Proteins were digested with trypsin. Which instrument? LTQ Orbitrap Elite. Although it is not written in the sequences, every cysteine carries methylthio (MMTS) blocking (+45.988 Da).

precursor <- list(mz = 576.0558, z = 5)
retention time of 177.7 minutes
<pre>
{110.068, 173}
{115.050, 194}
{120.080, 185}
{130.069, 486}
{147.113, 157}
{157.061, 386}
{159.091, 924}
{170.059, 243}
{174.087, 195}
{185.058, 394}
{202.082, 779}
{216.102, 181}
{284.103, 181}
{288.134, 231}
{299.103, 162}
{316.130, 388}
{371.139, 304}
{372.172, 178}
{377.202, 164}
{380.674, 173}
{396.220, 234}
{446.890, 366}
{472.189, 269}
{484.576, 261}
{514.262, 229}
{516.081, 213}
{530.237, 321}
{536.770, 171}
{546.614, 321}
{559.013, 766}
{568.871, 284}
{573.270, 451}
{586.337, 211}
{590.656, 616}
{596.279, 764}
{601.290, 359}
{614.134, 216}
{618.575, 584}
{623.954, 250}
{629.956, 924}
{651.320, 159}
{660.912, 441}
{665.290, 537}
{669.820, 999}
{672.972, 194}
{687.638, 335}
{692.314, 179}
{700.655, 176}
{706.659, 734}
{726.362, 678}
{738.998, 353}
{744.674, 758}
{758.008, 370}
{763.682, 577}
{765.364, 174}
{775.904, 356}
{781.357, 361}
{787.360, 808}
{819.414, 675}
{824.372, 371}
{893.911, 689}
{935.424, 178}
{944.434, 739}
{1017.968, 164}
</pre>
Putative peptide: SNWEAGNT[Dehydrated]FTCSVLHEGLHNHHTEK
Assignment confidence: 40%
Other contenders: SNWE[Dehydrated]AGNTFTCSVLHEGLHNHHTEK - 40%
Measured neutral mass: 2875.243 Da
Fragment ions under the best match:
- 120.080: immonium F
- 130.069: y2-NH3++
- 147.113: y1
- 159.091: immonium W
- 174.087: a2
- 185.058: b2-NH3
- 202.082: b2
- 288.134: WE-CO internal
- 316.130: WE internal
- 371.139: b3-NH3
- 377.202: y3
- 484.576: y12+++
- 514.262: y4
- 536.770: y9++
- 546.614: y14+++
- 596.279: y15+++
- 601.290: y10++
- 629.956: y16+++
- 651.320: y5
- 669.820: y11++
- 706.659: y18+++
- 726.362: y12++
- 744.674: y19+++
- 763.682: y20+++
- 765.364: y6
- 787.360: y21+++
- 819.414: y14++
- 893.911: y15++
- 935.424: y16-H2O++
- 944.434: y16++
- 1017.968: y17++